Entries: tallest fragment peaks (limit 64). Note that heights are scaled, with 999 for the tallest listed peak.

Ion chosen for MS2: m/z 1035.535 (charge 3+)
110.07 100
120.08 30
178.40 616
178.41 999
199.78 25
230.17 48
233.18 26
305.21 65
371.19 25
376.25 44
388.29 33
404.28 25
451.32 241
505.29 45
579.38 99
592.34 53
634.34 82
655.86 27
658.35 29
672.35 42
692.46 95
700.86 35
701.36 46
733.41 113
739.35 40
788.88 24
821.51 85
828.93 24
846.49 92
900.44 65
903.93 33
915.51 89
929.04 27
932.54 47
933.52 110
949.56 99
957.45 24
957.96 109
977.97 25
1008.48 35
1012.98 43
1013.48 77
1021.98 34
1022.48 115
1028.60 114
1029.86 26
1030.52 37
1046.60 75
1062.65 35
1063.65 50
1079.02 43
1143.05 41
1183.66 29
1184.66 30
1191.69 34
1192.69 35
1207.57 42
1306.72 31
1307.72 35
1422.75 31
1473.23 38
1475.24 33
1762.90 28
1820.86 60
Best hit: [+304.2071]-AEEVLSLHC[+57.0215]GPWDDEIQELQK[+304.2071]
ID confidence: 99%
Also possible: -
Calculated monoisotopic mass: 3103.5781 Da
Precursor neutral mass: 3103.583 Da
Stretches of unproven order: P11-D13
Ion assignments:
  451.32 y1
  1028.60 b7-H2O
  733.41 b4
  933.52 b6
  110.07 imm H
  579.38 y2
  949.56 y5
  692.46 y3
  846.49 b5
  915.51 b6-H2O
  821.51 y4
  634.34 b3
  1013.48 b15-H2O^2+ 13C
  1046.60 b7
  305.21 intact tag
  592.34 b8^2+
  932.54 y5-NH3
  701.36 b10^2+ 13C
  505.29 b2
  376.25 b1
  1012.98 b15-H2O^2+
  672.35 b9^2+
  700.86 b10^2+
  1062.65 y6
  1307.72 y8 13C
  1192.69 y7 13C
  1191.69 y7
  1021.98 b15^2+
  1306.72 y8
  1184.66 b8 13C
  1183.66 b8
  1029.86 precursor-NH3^3+
  371.19 internal EIQ
  957.45 b14^2+

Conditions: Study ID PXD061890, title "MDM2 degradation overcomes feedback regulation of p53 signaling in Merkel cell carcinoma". Sample species: Homo sapiens. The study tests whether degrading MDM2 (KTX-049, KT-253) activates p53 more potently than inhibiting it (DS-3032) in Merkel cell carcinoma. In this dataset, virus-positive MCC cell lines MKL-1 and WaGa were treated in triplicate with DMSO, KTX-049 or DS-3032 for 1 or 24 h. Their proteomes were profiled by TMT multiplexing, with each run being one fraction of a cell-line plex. Proteins were digested with trypsin. Instrument: Orbitrap Fusion Lumos (fragmentation by HCD).